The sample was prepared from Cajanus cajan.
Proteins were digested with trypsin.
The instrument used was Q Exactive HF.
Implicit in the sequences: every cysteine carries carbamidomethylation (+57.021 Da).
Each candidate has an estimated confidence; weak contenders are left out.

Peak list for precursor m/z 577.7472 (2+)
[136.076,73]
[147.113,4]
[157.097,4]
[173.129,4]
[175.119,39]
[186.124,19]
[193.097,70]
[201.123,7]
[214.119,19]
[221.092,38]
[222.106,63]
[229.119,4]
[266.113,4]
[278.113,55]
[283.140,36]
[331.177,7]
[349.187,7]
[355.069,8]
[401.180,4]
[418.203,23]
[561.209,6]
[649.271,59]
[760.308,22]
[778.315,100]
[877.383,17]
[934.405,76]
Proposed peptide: GYGVEACGADR (99%)
Molecular formula: C46H71N15O18S; Calculated monoisotopic mass: 1153.4822 Da; Explained intensity: 78%; Cleavages seen: 6 of 10; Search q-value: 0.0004; Protein: Pyruvate dehydrogenase E1 component subunit alpha (KK1_042470, A0A151R1D0); Taxon: Cajanus cajan
Fragment matches:
- imm. Y, 136.076
- internal GV, 157.097
- y1+, 175.119
- a2+, 193.097
- internal VE-CO, 201.123
- b2+, 221.092
- internal VE, 229.119
- b3+, 278.113
- y4-NH3+, 401.180
- y4+, 418.203
- y5-NH3+, 561.209
- y6+, 649.271
- y7-H2O+, 760.308
- y7+, 778.315
- y8+, 877.383
- y9+, 934.405